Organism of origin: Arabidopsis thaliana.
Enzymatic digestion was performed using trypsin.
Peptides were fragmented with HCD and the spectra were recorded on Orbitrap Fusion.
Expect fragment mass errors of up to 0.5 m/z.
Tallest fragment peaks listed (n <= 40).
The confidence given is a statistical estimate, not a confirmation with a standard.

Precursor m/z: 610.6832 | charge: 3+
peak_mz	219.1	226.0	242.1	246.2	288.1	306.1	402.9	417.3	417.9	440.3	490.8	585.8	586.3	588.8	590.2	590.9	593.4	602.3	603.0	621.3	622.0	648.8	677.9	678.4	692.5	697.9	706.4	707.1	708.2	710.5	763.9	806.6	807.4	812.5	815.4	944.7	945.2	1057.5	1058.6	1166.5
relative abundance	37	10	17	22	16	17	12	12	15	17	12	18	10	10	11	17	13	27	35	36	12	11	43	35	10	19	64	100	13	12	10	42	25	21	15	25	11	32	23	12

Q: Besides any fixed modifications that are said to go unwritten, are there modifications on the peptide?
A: None to report.

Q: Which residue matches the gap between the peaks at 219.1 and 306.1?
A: The residue mass of serine (S) is 87.0, which matches the gap of 87.0.

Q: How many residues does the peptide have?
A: 17 residues.

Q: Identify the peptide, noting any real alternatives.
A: FASLGPSILENDKLVVK, 99%

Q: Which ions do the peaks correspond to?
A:
b2	219.1
y2	246.2
b3-H2O	288.1
b3	306.1
y4-H2O	440.3
y10²⁺	585.8
y12²⁺	677.9
y13²⁺	706.4
y15²⁺	806.6
y7	815.4
y8	944.7
y9	1057.5
y9 M+1	1058.6

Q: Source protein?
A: Phosphatidate phosphatase PAH2 (PAH2, Q9FMN2), residues 572 to 588 (not unique: other genes encoding it, 2).

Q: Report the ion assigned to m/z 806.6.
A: What appears at m/z 806.6 is y15²⁺, namely the last 15 residues (SLGPSILENDKLVVK), charge 2+.

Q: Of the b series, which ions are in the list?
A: b2 and b3.